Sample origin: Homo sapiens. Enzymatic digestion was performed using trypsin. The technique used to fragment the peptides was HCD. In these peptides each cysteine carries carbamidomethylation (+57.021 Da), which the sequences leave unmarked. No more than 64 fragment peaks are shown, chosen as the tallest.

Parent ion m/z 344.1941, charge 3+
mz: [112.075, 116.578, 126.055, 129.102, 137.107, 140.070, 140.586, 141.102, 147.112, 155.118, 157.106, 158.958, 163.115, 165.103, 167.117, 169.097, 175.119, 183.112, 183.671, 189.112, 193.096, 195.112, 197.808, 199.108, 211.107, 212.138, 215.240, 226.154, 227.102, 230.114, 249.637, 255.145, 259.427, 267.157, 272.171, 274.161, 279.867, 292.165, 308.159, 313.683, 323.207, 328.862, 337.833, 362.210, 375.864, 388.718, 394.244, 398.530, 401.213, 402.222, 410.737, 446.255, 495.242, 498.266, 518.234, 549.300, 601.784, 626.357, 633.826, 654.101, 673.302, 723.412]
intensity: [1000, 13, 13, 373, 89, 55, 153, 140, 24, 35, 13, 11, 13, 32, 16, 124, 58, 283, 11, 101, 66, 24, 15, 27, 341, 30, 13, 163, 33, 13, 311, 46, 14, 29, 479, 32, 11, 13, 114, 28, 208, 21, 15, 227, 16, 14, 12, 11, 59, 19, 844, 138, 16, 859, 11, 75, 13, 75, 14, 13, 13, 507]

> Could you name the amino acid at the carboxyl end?
R, that is, arginine.

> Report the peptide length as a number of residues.
It has 9 residues.

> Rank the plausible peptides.
#1 [+42.0106]-PAPPKPEPR - firm

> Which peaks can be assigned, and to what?
112.075 -> a1 | 140.070 -> b1 | 141.102 -> internal AP-CO | 167.117 -> internal PP-CO | 169.097 -> internal AP | 175.119 -> y1 | 183.112 -> a2 | 193.096 -> b2-H2O | 195.112 -> internal PP | 199.108 -> internal PE-CO | 211.107 -> b2 | 226.154 -> internal PK | 227.102 -> internal PE | 249.637 -> y4 2+ | 255.145 -> y2-NH3 | 267.157 -> b5 2+ | 272.171 -> y2 | 274.161 -> y7 3+ | 308.159 -> b3 | 313.683 -> y5 2+ | 323.207 -> internal PPK | 362.210 -> y6 2+ | 394.244 -> internal APPK | 401.213 -> y3 | 402.222 -> y7-NH3 2+ | 410.737 -> y7 2+ | 446.255 -> y8 2+ | 498.266 -> y4 | 549.300 -> internal PPKPE | 626.357 -> y5 | 723.412 -> y6